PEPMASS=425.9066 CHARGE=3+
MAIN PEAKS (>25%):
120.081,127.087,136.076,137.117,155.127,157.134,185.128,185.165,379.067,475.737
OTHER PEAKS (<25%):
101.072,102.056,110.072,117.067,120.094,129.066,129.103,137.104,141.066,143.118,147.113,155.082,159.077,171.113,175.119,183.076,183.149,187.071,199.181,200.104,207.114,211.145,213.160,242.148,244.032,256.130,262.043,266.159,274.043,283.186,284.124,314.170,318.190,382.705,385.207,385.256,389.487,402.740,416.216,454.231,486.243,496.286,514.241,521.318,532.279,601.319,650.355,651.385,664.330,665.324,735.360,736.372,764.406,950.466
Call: VLIGENEK[Label:13C(6)15N(2)]AER[Label:13C(6)15N(4)] [secure, 99%]
Modified residues: a heavy SILAC label on K8 and a heavy SILAC label on R11; Chemical formula: C41[13C]12H92N10[15N]6O19; Monoisotopic mass: 1274.6949 Da; Explained intensity: 25%; Bonds covered: 8 of 10; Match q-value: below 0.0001; Source protein: Double-stranded RNA-specific adenosine deaminase (ADAR, P55265); Location: 791-801; Order taken from the database: V1-L2, G4-E5
Peak identities: imm. E at 102.056, y1 at 185.128, a2 at 185.165, b2 at 213.160, y2 at 314.170, y6(2+) at 382.705, y3 at 385.207, y8(2+) at 475.737, y4 at 521.318, y9(2+) at 532.279, y5 at 650.355, y6 at 764.406, y8 at 950.466

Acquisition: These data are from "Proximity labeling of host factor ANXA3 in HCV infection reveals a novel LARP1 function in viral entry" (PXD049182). Digestion: trypsin. Setup: Q Exactive, HCD.